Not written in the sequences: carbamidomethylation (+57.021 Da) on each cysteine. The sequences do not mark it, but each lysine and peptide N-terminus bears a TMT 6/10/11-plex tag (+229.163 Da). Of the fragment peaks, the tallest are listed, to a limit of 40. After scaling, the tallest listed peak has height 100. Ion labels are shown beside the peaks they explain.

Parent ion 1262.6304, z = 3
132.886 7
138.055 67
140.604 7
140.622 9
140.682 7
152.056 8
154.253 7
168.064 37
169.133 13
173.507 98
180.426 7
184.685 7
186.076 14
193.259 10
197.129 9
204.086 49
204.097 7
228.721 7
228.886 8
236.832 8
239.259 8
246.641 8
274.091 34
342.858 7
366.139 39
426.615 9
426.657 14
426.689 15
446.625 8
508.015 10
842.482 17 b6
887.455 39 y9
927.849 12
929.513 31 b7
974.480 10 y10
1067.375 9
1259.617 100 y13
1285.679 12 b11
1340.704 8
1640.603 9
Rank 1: VGLVEDSPSTAGDGDDSPVVSLTVPSTSPPSSSGLSR
Estimated confidence: 0.60
Also possible: none of these, 0.40
Precursor neutral mass: 3784.869 Da

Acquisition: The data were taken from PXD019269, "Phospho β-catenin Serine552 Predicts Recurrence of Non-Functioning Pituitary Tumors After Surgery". The sample was prepared from Homo sapiens. The sample: material: pituitary tumour tissue; clinical group: non-functioning pituitary tumour; extract: TiO2 phosphopeptide enrichment; tmt channels: non-invasive/non-recurrent (126), invasive (127, 129), recurrent (130); fraction: bRPLC fraction 2. enzyme=trypsin. Fragmentation by HCD; spectra measured on LTQ Orbitrap.